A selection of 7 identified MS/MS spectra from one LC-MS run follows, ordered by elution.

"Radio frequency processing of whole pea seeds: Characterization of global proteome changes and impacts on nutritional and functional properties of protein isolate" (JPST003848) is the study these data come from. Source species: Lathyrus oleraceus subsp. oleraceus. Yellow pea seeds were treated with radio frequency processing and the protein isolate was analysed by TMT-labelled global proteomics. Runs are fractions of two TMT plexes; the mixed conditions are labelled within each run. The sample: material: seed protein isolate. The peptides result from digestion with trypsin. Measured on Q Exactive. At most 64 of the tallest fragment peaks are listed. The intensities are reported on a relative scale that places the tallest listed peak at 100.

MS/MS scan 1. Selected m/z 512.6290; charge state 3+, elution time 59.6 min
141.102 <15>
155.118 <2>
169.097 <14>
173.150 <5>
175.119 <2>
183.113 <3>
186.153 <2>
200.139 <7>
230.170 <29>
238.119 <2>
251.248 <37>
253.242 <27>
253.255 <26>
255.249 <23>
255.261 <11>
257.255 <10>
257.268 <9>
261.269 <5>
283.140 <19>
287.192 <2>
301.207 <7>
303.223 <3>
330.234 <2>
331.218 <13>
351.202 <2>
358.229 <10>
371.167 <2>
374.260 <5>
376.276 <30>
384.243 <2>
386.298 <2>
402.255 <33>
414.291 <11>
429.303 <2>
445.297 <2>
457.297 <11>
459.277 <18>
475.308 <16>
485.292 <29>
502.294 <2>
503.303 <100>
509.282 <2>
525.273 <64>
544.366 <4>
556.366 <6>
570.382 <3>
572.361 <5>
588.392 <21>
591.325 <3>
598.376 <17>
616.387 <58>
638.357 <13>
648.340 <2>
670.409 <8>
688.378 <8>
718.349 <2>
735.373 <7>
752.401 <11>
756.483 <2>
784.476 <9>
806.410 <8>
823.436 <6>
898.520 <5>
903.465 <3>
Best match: [+229.1629]-TATIPANLC[+45.9877]K[+229.1629] - 90%
Matched peaks:
141.102 <15> [int PA-28]
155.118 <2> [?]
169.097 <14> [int PA]
173.150 <5> [?]
175.119 <2> [?]
183.113 <3> [?]
186.153 <2> [?]
200.139 <7> [?]
230.170 <29> [cleaved tag]
238.119 <2> [?]
251.248 <37> [?]
253.242 <27> [?]
253.255 <26> [?]
255.249 <23> [?]
255.261 <11> [?]
257.255 <10> [?]
257.268 <9> [?]
261.269 <5> [?]
283.140 <19> [int PAN]
287.192 <2> [?]
301.207 <7> [?]
303.223 <3> [a1]
330.234 <2> [?]
331.218 <13> [b1]
351.202 <2> [?]
358.229 <10> [?]
371.167 <2> [?]
374.260 <5> [a2]
376.276 <30> [y1]
384.243 <2> [b2-18]
386.298 <2> [?]
402.255 <33> [b2]
414.291 <11> [?]
429.303 <2> [?]
445.297 <2> [?]
457.297 <11> [?]
459.277 <18> [?]
475.308 <16> [a3]
485.292 <29> [b3-18]
502.294 <2> [?]
503.303 <100> [b3]
509.282 <2> [?]
525.273 <64> [y2]
544.366 <4> [?]
556.366 <6> [?]
570.382 <3> [?]
572.361 <5> [?]
588.392 <21> [a4]
591.325 <3> [?]
598.376 <17> [b4-18]
616.387 <58> [b4]
638.357 <13> [y3]
648.340 <2> [?]
670.409 <8> [?]
688.378 <8> [?]
718.349 <2> [?]
735.373 <7> [y4-17]
752.401 <11> [y4]
756.483 <2> [a6]
784.476 <9> [b6]
806.410 <8> [y5-17]
823.436 <6> [y5]
898.520 <5> [b7]
903.465 <3> [y6-17]

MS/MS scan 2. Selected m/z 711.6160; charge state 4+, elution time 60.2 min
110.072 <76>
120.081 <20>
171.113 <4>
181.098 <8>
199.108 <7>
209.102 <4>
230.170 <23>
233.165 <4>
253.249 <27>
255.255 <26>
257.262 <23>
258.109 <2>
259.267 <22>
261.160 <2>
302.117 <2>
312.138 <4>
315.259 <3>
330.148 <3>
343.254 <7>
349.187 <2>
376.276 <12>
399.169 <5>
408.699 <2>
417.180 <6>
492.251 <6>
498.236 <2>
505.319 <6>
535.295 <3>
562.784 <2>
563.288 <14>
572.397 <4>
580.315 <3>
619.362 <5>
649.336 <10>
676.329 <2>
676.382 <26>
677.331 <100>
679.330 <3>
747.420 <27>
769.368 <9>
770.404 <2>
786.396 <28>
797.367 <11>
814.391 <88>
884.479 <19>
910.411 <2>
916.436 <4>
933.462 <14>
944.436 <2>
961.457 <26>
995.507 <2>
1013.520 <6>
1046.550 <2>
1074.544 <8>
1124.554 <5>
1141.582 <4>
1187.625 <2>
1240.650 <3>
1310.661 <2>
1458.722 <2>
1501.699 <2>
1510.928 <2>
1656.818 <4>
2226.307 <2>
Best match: [+229.1629]-IC[+45.9877]ANHFIIPTMSVQEHAGNEK[+229.1629] - 90%
Matched peaks:
110.072 <76> [imm H]
120.081 <20> [imm F]
171.113 <4> [int PT-28]
181.098 <8> [int PT-18]
199.108 <7> [int PT]
209.102 <4> [int HA]
230.170 <23> [cleaved tag]
233.165 <4> [int FI-28]
253.249 <27> [?]
255.255 <26> [?]
257.262 <23> [?]
258.109 <2> [int QE]
259.267 <22> [?]
261.160 <2> [int FI]
302.117 <2> [?]
312.138 <4> [int PTM-18]
315.259 <3> [a1]
330.148 <3> [int PTM]
343.254 <7> [b1]
349.187 <2> [?]
376.276 <12> [y1]
399.169 <5> [?]
408.699 <2> [?]
417.180 <6> [int PTMS]
492.251 <6> [b2]
498.236 <2> [?]
505.319 <6> [y2]
535.295 <3> [a3]
562.784 <2> [y8-17^2]
563.288 <14> [b3]
572.397 <4> [?]
580.315 <3> [?]
619.362 <5> [y3]
649.336 <10> [a4]
676.329 <2> [?]
676.382 <26> [y4]
677.331 <100> [b4]
679.330 <3> [?]
747.420 <27> [y5]
769.368 <9> [?]
770.404 <2> [?]
786.396 <28> [a5]
797.367 <11> [b5-17]
814.391 <88> [b5]
884.479 <19> [y6]
910.411 <2> [?]
916.436 <4> [?]
933.462 <14> [a6]
944.436 <2> [b6-17]
961.457 <26> [b6]
995.507 <2> [y7-18]
1013.520 <6> [y7]
1046.550 <2> [a7]
1074.544 <8> [b7]
1124.554 <5> [y8-17]
1141.582 <4> [y8]
1187.625 <2> [b8]
1240.650 <3> [y9]
1310.661 <2> [y10-17]
1458.722 <2> [y11]
1501.699 <2> [?]
1510.928 <2> [?]
1656.818 <4> [y13]
2226.307 <2> [?]

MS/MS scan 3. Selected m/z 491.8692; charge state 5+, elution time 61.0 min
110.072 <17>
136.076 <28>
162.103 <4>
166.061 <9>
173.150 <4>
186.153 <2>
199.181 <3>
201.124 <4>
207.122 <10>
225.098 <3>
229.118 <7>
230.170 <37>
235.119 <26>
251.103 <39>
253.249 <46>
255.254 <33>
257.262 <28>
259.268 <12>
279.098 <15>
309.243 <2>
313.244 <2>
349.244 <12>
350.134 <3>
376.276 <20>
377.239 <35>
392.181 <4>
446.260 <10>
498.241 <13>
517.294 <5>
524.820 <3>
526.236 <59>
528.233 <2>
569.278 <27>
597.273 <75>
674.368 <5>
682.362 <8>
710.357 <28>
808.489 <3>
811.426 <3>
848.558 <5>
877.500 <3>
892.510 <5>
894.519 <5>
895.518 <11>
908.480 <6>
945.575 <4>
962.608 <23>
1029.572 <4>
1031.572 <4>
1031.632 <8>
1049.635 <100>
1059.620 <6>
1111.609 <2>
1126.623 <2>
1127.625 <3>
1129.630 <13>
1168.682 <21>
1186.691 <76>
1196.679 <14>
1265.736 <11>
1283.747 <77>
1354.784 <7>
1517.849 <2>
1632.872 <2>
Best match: [+229.1629]-FC[+45.9877]ALIDYAPHSNK[+229.1629]DK[+229.1629] - 90%
Matched peaks:
110.072 <17> [imm H]
136.076 <28> [imm Y]
162.103 <4> [?]
166.061 <9> [?]
173.150 <4> [?]
186.153 <2> [?]
199.181 <3> [?]
201.124 <4> [int ID-28]
207.122 <10> [int PH-28]
225.098 <3> [int HS]
229.118 <7> [int ID]
230.170 <37> [cleaved tag]
235.119 <26> [int PH]
251.103 <39> [int DY-28]
253.249 <46> [?]
255.254 <33> [?]
257.262 <28> [?]
259.268 <12> [?]
279.098 <15> [int DY]
309.243 <2> [?]
313.244 <2> [?]
349.244 <12> [a1]
350.134 <3> [int DYA]
376.276 <20> [y1]
377.239 <35> [b1]
392.181 <4> [int IDY]
446.260 <10> [?]
498.241 <13> [a2]
517.294 <5> [?]
524.820 <3> [?]
526.236 <59> [b2]
528.233 <2> [?]
569.278 <27> [a3]
597.273 <75> [b3]
674.368 <5> [int SNK[+229.1629]D]
682.362 <8> [a4]
710.357 <28> [b4]
808.489 <3> [?]
811.426 <3> [?]
848.558 <5> [y3]
877.500 <3> [?]
892.510 <5> [?]
894.519 <5> [?]
895.518 <11> [?]
908.480 <6> [int PHSNK[+229.1629]D]
945.575 <4> [y4-17]
962.608 <23> [y4]
1029.572 <4> [?]
1031.572 <4> [?]
1031.632 <8> [y5-18]
1049.635 <100> [y5]
1059.620 <6> [?]
1111.609 <2> [?]
1126.623 <2> [?]
1127.625 <3> [?]
1129.630 <13> [?]
1168.682 <21> [y6-18]
1186.691 <76> [y6]
1196.679 <14> [?]
1265.736 <11> [y7-18]
1283.747 <77> [y7]
1354.784 <7> [y8]
1517.849 <2> [y9]
1632.872 <2> [y10]

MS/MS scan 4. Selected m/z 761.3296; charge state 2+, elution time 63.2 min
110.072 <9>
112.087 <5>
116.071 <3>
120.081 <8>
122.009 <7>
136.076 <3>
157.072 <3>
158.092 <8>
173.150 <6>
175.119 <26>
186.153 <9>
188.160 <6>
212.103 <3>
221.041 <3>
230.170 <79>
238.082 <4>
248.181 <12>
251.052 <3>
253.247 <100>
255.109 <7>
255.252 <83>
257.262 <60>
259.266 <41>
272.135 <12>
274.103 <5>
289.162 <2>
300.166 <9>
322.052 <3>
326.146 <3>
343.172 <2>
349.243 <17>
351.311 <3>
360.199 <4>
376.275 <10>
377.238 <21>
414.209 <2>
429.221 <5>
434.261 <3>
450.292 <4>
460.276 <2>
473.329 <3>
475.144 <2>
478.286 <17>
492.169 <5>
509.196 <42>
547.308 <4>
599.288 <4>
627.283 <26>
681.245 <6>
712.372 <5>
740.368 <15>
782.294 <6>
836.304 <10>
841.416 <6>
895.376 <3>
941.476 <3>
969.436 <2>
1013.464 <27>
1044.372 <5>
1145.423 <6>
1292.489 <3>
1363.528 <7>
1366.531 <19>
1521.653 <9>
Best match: [+229.1629]-FTC[+45.9877]LTGDC[+45.9877]ANR - 90%
Matched peaks:
110.072 <9> [?]
112.087 <5> [imm R-17]
116.071 <3> [?]
120.081 <8> [imm F]
122.009 <7> [?]
136.076 <3> [?]
157.072 <3> [?]
158.092 <8> [y1-17]
173.150 <6> [?]
175.119 <26> [y1]
186.153 <9> [?]
188.160 <6> [?]
212.103 <3> [?]
221.041 <3> [?]
230.170 <79> [cleaved tag]
238.082 <4> [?]
248.181 <12> [?]
251.052 <3> [?]
253.247 <100> [?]
255.109 <7> [?]
255.252 <83> [?]
257.262 <60> [?]
259.266 <41> [?]
272.135 <12> [y2-17]
274.103 <5> [int TGD]
289.162 <2> [y2]
300.166 <9> [?]
322.052 <3> [int GDC[+45.9877]]
326.146 <3> [?]
343.172 <2> [y3-17]
349.243 <17> [a1]
351.311 <3> [?]
360.199 <4> [y3]
376.275 <10> [?]
377.238 <21> [b1]
414.209 <2> [?]
429.221 <5> [?]
434.261 <3> [?]
450.292 <4> [a2]
460.276 <2> [b2-18]
473.329 <3> [?]
475.144 <2> [?]
478.286 <17> [b2]
492.169 <5> [y4-17]
509.196 <42> [y4]
547.308 <4> [?]
599.288 <4> [a3]
627.283 <26> [b3]
681.245 <6> [y6]
712.372 <5> [a4]
740.368 <15> [b4]
782.294 <6> [y7]
836.304 <10> [?]
841.416 <6> [b5]
895.376 <3> [y8]
941.476 <3> [?]
969.436 <2> [?]
1013.464 <27> [b7]
1044.372 <5> [y9]
1145.423 <6> [y10]
1292.489 <3> [?]
1363.528 <7> [?]
1366.531 <19> [?]
1521.653 <9> [p]

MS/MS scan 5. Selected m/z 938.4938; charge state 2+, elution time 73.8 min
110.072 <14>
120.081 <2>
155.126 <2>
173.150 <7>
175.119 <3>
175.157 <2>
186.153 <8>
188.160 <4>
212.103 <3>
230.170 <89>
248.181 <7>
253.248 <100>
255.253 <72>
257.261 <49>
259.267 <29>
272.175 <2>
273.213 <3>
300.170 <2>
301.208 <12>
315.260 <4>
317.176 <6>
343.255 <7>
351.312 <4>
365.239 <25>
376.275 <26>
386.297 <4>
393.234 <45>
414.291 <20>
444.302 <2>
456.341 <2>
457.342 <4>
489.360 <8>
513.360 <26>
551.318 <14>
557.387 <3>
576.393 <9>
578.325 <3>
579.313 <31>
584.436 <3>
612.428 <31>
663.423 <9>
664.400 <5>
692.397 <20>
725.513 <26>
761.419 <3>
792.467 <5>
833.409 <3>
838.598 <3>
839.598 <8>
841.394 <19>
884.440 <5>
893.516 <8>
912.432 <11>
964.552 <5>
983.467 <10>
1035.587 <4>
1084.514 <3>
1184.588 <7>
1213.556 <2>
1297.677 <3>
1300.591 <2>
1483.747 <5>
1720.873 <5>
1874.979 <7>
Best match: [+229.1629]-YWLC[+45.9877]AATESSIK[+229.1629] - 90%
Matched peaks:
110.072 <14> [?]
120.081 <2> [?]
155.126 <2> [?]
173.150 <7> [?]
175.119 <3> [?]
175.157 <2> [?]
186.153 <8> [?]
188.160 <4> [?]
212.103 <3> [?]
230.170 <89> [cleaved tag]
248.181 <7> [?]
253.248 <100> [?]
255.253 <72> [?]
257.261 <49> [?]
259.267 <29> [?]
272.175 <2> [?]
273.213 <3> [?]
300.170 <2> [?]
301.208 <12> [?]
315.260 <4> [?]
317.176 <6> [?]
343.255 <7> [?]
351.312 <4> [?]
365.239 <25> [a1]
376.275 <26> [y1]
386.297 <4> [?]
393.234 <45> [b1]
414.291 <20> [?]
444.302 <2> [?]
456.341 <2> [?]
457.342 <4> [?]
489.360 <8> [y2]
513.360 <26> [?]
551.318 <14> [a2]
557.387 <3> [?]
576.393 <9> [y3]
578.325 <3> [?]
579.313 <31> [b2]
584.436 <3> [?]
612.428 <31> [?]
663.423 <9> [y4]
664.400 <5> [a3]
692.397 <20> [b3]
725.513 <26> [?]
761.419 <3> [?]
792.467 <5> [y5]
833.409 <3> [?]
838.598 <3> [?]
839.598 <8> [?]
841.394 <19> [b4]
884.440 <5> [a5]
893.516 <8> [y6]
912.432 <11> [b5]
964.552 <5> [y7]
983.467 <10> [b6]
1035.587 <4> [y8]
1084.514 <3> [b7]
1184.588 <7> [y9]
1213.556 <2> [b8]
1297.677 <3> [y10]
1300.591 <2> [b9]
1483.747 <5> [y11]
1720.873 <5> [?]
1874.979 <7> [?]

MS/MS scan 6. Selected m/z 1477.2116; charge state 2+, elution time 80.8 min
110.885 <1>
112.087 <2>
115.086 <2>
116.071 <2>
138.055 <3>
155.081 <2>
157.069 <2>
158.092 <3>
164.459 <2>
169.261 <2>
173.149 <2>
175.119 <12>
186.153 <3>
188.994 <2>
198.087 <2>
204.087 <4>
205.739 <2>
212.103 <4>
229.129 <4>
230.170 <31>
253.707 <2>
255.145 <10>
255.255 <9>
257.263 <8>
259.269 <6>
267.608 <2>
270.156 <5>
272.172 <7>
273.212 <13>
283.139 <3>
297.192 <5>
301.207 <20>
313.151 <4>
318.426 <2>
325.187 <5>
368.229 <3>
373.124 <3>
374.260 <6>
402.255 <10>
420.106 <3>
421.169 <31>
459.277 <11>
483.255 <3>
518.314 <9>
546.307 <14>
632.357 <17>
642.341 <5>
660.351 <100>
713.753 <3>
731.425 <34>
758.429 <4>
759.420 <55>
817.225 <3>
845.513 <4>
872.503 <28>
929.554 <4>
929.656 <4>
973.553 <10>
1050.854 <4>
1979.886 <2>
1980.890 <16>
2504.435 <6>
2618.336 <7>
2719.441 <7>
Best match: [+229.1629]-ATGSNVITPGGLASMAQSAAAFNADC[+45.9877]PR - 90%
Matched peaks:
110.885 <1> [?]
112.087 <2> [imm R-17]
115.086 <2> [?]
116.071 <2> [?]
138.055 <3> [?]
155.081 <2> [int PG]
157.069 <2> [?]
158.092 <3> [y1-17]
164.459 <2> [?]
169.261 <2> [?]
173.149 <2> [?]
175.119 <12> [y1]
186.153 <3> [?]
188.994 <2> [?]
198.087 <2> [?]
204.087 <4> [?]
205.739 <2> [?]
212.103 <4> [int PGG]
229.129 <4> [?]
230.170 <31> [cleaved tag]
253.707 <2> [?]
255.145 <10> [y2-17]
255.255 <9> [?]
257.263 <8> [?]
259.269 <6> [?]
267.608 <2> [?]
270.156 <5> [?]
272.172 <7> [y2]
273.212 <13> [a1]
283.139 <3> [?]
297.192 <5> [?]
301.207 <20> [b1]
313.151 <4> [int TPGG]
318.426 <2> [?]
325.187 <5> [int PGGL]
368.229 <3> [?]
373.124 <3> [?]
374.260 <6> [a2]
402.255 <10> [b2]
420.106 <3> [?]
421.169 <31> [y3]
459.277 <11> [b3]
483.255 <3> [int PGGLAS]
518.314 <9> [a4]
546.307 <14> [b4]
632.357 <17> [a5]
642.341 <5> [b5-18]
660.351 <100> [b5]
713.753 <3> [?]
731.425 <34> [a6]
758.429 <4> [?]
759.420 <55> [b6]
817.225 <3> [?]
845.513 <4> [?]
872.503 <28> [b7]
929.554 <4> [?]
929.656 <4> [?]
973.553 <10> [b8]
1050.854 <4> [?]
1979.886 <2> [?]
1980.890 <16> [y20]
2504.435 <6> [?]
2618.336 <7> [?]
2719.441 <7> [?]

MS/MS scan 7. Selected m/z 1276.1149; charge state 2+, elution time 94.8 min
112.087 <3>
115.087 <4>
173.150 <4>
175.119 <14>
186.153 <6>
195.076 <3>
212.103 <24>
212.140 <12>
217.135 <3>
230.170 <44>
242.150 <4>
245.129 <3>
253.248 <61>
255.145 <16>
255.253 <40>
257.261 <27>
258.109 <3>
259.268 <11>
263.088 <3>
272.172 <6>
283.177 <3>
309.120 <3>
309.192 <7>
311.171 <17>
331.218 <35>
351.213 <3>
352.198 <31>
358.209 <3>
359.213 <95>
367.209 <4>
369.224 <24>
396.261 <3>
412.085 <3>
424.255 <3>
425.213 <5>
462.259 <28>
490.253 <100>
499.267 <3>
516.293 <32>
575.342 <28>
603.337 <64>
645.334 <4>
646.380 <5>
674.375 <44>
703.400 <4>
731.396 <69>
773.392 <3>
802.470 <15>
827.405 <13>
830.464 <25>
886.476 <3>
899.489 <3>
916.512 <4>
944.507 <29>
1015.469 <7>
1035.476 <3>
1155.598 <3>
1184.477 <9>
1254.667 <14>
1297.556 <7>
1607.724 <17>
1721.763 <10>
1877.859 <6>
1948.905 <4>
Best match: [+229.1629]-EMLAGVNPNVIC[+45.9877]C[+45.9877]LQEFPPR - 90%
Matched peaks:
112.087 <3> [imm R-17]
115.087 <4> [?]
173.150 <4> [?]
175.119 <14> [y1]
186.153 <6> [?]
195.076 <3> [?]
212.103 <24> [int NP]
212.140 <12> [?]
217.135 <3> [int FP-28]
230.170 <44> [cleaved tag]
242.150 <4> [int LQ]
245.129 <3> [int FP]
253.248 <61> [?]
255.145 <16> [y2-17]
255.253 <40> [?]
257.261 <27> [?]
258.109 <3> [int QE]
259.268 <11> [?]
263.088 <3> [int IC[+45.9877]]
272.172 <6> [y2]
283.177 <3> [?]
309.120 <3> [?]
309.192 <7> [?]
311.171 <17> [int VNP]
331.218 <35> [a1]
351.213 <3> [y3-18]
352.198 <31> [y3-17]
358.209 <3> [?]
359.213 <95> [b1]
367.209 <4> [?]
369.224 <24> [y3]
396.261 <3> [?]
412.085 <3> [int IC[+45.9877]C[+45.9877]]
424.255 <3> [int PNVI]
425.213 <5> [int VNPN]
462.259 <28> [a2]
490.253 <100> [b2]
499.267 <3> [y4-17]
516.293 <32> [y4]
575.342 <28> [a3]
603.337 <64> [b3]
645.334 <4> [y5]
646.380 <5> [a4]
674.375 <44> [b4]
703.400 <4> [a5]
731.396 <69> [b5]
773.392 <3> [y6]
802.470 <15> [a6]
827.405 <13> [?]
830.464 <25> [b6]
886.476 <3> [y7]
899.489 <3> [?]
916.512 <4> [a7]
944.507 <29> [b7]
1015.469 <7> [?]
1035.476 <3> [y8]
1155.598 <3> [b9]
1184.477 <9> [y9]
1254.667 <14> [b10]
1297.556 <7> [y10]
1607.724 <17> [y13]
1721.763 <10> [y14]
1877.859 <6> [y16]
1948.905 <4> [y17]